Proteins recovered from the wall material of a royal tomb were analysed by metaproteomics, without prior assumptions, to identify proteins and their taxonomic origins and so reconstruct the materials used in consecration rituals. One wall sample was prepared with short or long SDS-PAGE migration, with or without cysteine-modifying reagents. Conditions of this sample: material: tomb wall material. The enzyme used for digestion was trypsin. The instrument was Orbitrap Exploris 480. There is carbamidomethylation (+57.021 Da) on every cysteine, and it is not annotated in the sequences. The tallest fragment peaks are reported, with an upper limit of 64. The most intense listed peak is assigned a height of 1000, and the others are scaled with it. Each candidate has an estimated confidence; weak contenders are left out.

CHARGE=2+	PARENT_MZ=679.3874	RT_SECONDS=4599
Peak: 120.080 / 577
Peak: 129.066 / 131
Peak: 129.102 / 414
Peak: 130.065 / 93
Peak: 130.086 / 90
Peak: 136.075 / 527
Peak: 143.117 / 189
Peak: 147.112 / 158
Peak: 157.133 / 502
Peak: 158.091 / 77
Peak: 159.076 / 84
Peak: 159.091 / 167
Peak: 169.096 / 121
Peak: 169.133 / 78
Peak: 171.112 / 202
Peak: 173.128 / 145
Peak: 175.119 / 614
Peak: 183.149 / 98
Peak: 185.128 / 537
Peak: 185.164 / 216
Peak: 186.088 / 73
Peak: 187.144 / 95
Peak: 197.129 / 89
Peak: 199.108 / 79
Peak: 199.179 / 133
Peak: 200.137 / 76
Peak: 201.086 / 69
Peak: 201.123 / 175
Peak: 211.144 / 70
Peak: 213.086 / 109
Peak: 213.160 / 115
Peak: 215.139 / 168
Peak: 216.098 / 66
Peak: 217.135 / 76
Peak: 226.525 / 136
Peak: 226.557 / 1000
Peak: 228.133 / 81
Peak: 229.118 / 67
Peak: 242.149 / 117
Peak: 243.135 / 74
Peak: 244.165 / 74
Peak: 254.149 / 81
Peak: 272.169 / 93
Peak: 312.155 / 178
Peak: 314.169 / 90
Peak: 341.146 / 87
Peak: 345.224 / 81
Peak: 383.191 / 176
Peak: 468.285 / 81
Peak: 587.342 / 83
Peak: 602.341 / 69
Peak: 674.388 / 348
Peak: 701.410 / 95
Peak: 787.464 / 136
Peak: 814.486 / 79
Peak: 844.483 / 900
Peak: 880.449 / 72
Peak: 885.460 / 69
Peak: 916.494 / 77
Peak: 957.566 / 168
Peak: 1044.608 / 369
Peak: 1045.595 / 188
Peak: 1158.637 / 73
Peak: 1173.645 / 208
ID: ALESLGISLEAVR - very high
Modifications: none
Molecular formula: C59H104N16O20
Intensity explained: 36%
Backbone bonds with an ion: 9 of 12
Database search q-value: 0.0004
Order taken from the database: A1-L2, L9-E10, A11-V12
Peaks accounted for: 175.12 -> y1 | 345.22 -> y3 | 587.34 -> y5 | 674.39 -> y6 | 787.46 -> y7 | 844.48 -> y8 | 957.57 -> y9 | 1044.61 -> y10 | 1173.65 -> y11 | 185.13 -> b2 | 314.17 -> b3 | 158.09 -> y1-NH3 | 383.19 -> b4-H2O | 157.13 -> a2